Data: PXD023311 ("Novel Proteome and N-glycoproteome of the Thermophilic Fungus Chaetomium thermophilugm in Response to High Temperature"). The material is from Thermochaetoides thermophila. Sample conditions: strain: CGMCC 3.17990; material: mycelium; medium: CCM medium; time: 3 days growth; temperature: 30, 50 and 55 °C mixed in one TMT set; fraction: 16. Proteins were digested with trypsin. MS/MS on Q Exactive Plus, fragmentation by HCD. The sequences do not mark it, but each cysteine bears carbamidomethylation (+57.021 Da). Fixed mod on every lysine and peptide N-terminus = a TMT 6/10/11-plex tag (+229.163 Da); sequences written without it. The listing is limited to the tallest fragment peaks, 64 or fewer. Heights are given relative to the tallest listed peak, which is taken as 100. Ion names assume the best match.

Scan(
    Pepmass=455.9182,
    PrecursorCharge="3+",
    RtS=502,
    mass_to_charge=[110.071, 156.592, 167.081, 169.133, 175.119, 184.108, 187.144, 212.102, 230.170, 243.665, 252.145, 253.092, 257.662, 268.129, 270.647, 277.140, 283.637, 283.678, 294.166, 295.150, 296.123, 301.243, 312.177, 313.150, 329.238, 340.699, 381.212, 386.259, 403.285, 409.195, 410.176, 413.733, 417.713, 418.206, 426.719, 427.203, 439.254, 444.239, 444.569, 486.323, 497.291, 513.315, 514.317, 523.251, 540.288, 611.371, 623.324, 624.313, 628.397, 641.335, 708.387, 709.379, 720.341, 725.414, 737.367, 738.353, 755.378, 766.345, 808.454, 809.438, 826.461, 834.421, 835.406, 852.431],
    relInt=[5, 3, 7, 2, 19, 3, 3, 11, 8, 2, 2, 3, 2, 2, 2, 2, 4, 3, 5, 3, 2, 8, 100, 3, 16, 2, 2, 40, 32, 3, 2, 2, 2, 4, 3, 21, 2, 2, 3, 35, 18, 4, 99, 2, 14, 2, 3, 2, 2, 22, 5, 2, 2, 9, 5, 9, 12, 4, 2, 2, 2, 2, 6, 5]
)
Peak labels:
y1	175.119
y2	312.177
y2^2	156.592
y3	427.203
y4	540.288
y4^2	270.647
y5	641.335
y6	755.378
y7	852.431
y7^2	426.719
b1	329.238
b2	386.259
b3	514.317
b4	611.371
b5	725.414
b6	826.461
y2-H2O	294.166
y2-NH3	295.150
y3-H2O	409.195
y3-NH3	410.176
y5-H2O	623.324
y5-NH3	624.313
y6-H2O	737.367
y6-NH3	738.353
y7-H2O	834.421
y7-NH3	835.406
y7-H2O^2	417.713
y7-NH3^2	418.206
b3-NH3	497.291
b5-NH3	708.387
b6-H2O	808.454
b6-NH3	809.438
a1	301.243
a3	486.323
internal PN-CO	184.108
internal PN	212.102
internal DH	253.092
internal PNT	313.150
imm. H	110.071
intact tag	230.170
Proposed sequence: VGQPNTIDHR 0.99
Formula: C55[13C]4H97N18[15N]O18 | Calculated mass: 1364.7364 Da | Intensity explained: 85% | Taxon: Chaetomium thermophilum